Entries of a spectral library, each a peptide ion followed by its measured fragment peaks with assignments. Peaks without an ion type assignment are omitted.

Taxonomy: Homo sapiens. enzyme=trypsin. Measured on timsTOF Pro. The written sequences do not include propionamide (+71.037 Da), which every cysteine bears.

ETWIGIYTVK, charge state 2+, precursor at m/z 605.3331
347.231 8.3% (y3) / 399.167 13.9% (b3-18) / 435.224 5.8% (int GIYT) / 510.291 25.0% (y4) / 512.248 7.9% (b4-18) /
569.267 4.6% (b5-18) / 623.377 6.8% (y5) / 680.400 100.0% (y6) / 775.471 8.2% (y7-18) / 793.483 54.5% (y7) /
979.560 8.4% (y8)
Probability: 0.99

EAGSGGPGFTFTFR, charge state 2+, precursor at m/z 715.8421
258.111 8.7% (b3) / 322.189 9.5% (y2) / 345.144 8.2% (b4) / 423.238 19.0% (y3) / 441.176 35.2% (b6-18) /
459.190 8.1% (b6) / 477.745 7.8% (y8-18(2+)) / 486.754 34.7% (y8(2+)) / 515.263 12.4% (y9(2+)) / 534.765 6.0% (y10-18(2+)) /
570.305 40.6% (y4) / 578.783 13.8% (y11-17(2+)) / 587.295 6.2% (y11(2+)) / 595.249 15.1% (b8-18) / 606.796 6.0% (y12-18(2+)) /
615.800 14.0% (y12(2+)) / 653.340 8.1% (y5-18) / 671.353 90.3% (y5) / 742.315 10.3% (b9-18) / 818.420 43.7% (y6) /
875.439 25.8% (y7) / 972.495 100.0% (y8) / 1029.512 32.3% (y9) / 1086.535 48.0% (y10) / 1173.572 18.4% (y11) /
1230.588 23.6% (y12)
Probability: 0.99